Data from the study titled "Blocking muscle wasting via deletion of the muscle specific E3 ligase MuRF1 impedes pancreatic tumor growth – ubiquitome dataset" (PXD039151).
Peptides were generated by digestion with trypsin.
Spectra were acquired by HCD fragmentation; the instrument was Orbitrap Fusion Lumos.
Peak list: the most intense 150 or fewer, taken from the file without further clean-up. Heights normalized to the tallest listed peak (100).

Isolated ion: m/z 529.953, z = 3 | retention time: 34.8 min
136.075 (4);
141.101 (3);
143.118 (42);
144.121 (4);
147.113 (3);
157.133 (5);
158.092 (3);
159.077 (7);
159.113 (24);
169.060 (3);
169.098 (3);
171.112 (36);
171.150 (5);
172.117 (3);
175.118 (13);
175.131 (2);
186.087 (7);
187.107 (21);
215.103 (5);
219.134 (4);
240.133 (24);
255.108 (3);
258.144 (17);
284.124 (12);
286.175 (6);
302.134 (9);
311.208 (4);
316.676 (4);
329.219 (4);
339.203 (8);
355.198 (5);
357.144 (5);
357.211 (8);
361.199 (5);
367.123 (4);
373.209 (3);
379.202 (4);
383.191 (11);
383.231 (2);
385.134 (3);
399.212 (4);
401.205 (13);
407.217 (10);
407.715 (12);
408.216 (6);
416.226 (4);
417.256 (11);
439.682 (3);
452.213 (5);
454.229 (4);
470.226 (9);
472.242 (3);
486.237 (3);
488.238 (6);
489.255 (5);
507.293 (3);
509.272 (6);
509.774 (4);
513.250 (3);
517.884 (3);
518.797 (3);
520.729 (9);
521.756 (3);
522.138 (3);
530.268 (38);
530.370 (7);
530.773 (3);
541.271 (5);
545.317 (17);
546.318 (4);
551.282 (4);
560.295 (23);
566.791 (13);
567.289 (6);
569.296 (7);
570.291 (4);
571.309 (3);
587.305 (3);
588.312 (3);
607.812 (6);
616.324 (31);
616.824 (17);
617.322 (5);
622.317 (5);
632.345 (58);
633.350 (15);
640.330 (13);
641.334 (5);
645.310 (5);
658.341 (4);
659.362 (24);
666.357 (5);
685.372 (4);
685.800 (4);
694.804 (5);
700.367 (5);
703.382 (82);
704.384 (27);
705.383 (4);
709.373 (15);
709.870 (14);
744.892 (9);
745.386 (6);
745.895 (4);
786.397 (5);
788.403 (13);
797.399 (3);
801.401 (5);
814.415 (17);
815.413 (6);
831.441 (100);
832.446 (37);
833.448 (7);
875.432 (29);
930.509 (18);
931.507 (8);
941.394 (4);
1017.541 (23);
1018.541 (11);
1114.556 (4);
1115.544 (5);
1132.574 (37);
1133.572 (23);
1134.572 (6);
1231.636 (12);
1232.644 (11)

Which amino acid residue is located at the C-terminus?
R, arginine.

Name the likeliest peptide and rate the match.
VASVVDSVQASQK(gg)R - 99%

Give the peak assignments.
{"831.441": "y6", "703.382": "y5", "632.345": "y4", "143.118": "a2", "1132.574": "y9", "832.446": "y6 13C", "171.112": "b2", "616.324": "y10²⁺", "704.384": "y5 13C", "240.133": "b3-H2O", "159.113": "int(SV-CO)", "1133.572": "y9 13C", "1017.541": "y8", "187.107": "int(SV)", "930.509": "y7", "545.317": "y3", "616.824": "y10²⁺ 13C", "814.415": "y6-NH3", "258.144": "b3", "709.373": "y12²⁺", "633.350": "y4 13C", "709.870": "y12²⁺ 13C", "175.118": "y1", "566.791": "y9²⁺", "640.330": "b7-H2O", "401.205": "int(SVVD)", "284.124": "int(VDS-H2O)", "1231.636": "y10", "407.715": "y6-NH3²⁺", "1232.644": "y10 13C", "1018.541": "y8 13C", "417.256": "y2", "407.217": "y6-H2O²⁺", "302.134": "int(VDS)", "744.892": "y13²⁺", "339.203": "b4-H2O", "931.507": "y7 13C", "357.211": "b4", "833.448": "y6 13C2", "159.077": "int(AS)", "1134.572": "y9 13C2", "286.175": "int(SVV)", "509.272": "y8²⁺", "567.289": "y9²⁺ 13C", "607.812": "y10-NH3²⁺", "815.413": "y6-NH3 13C", "408.216": "y6-NH3²⁺ 13C", "700.367": "y12-H2O²⁺", "215.103": "int(VD)", "1115.544": "y9-NH3", "617.322": "y10²⁺ 13C2", "641.334": "b7-H2O 13C", "705.383": "y5 13C2", "546.318": "y3 13C", "416.226": "y6²⁺", "144.121": "a2 13C", "658.341": "b7", "509.774": "y8²⁺ 13C", "329.219": "a4", "1114.556": "y9-H2O", "316.676": "y4²⁺", "685.372": "y5-H2O", "571.309": "b6", "172.117": "b2 13C", "169.098": "int(SV-H2O)", "158.092": "y1-NH3"}
Probably mixed in: ANSEVAQWR/2 at m/z 530.76, with b2 186.087, y2 361.199, y3 489.255, y4 560.295, y5 659.362, y6 788.403, y7 875.432